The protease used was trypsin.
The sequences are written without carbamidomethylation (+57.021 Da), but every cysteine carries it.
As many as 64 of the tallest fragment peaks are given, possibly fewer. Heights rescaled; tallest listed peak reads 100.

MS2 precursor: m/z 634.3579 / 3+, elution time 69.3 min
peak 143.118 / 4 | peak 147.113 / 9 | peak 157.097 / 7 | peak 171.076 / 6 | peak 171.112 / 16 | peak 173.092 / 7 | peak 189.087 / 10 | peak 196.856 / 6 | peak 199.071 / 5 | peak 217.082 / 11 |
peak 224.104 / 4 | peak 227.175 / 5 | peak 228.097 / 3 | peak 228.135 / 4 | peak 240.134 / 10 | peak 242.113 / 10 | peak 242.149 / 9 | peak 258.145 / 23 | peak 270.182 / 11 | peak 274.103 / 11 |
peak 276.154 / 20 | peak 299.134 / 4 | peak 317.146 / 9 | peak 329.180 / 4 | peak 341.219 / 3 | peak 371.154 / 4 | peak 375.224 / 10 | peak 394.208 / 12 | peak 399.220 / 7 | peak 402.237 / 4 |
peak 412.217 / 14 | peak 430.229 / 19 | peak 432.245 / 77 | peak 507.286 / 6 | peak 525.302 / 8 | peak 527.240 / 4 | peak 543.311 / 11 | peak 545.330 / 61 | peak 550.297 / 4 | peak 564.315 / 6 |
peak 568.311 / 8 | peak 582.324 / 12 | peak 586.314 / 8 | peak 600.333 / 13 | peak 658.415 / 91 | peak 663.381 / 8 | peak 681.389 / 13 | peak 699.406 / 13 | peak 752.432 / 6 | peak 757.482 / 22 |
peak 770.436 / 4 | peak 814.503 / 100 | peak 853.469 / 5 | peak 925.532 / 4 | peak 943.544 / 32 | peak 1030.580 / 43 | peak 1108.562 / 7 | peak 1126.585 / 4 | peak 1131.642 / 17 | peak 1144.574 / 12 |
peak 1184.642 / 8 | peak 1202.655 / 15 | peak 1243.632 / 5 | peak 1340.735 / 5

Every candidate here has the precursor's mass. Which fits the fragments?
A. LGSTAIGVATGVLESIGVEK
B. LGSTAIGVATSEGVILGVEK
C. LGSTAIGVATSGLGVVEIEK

Choose B, LGSTAIGVATSEGVILGVEK. Series b and y, matched ions: 15 for A, 21 for B and 13 for C.

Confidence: 99%
Ions assigned: y1 147.113, y2 276.154, y3 375.224, y4 432.245, y5 545.330, y6 658.415, y7 757.482, y8 814.503, y9 943.544, y10 1030.580, y11 1131.642, y12 1202.655, b2 171.112, b3 258.145, b5 430.229, b6 543.311, b7 600.333, b8 699.406, b9 770.436, b13 1144.574, b14 1243.632, y9-18 925.532, y10-17^2 507.286, y12-18 1184.642, y14-18 1340.735, b3-18 240.134, b5-18 412.217, b6-18 525.302, b7-18 582.324, b8-18 681.389, b9-18 752.432, b10-18 853.469, b13-18 1126.585, a2 143.118, a5 402.237, internal GV 157.097, internal ST-18 171.076, internal TA 173.092, internal ST 189.087, internal SE-18 199.071, internal SE 217.082, internal IL 227.175, internal GVA 228.135, internal AIG 242.149, internal IGV 270.182, internal SEG 274.103, internal GSTA 317.146, internal GVAT 329.180, internal AIGV 341.219, internal EGVI 399.220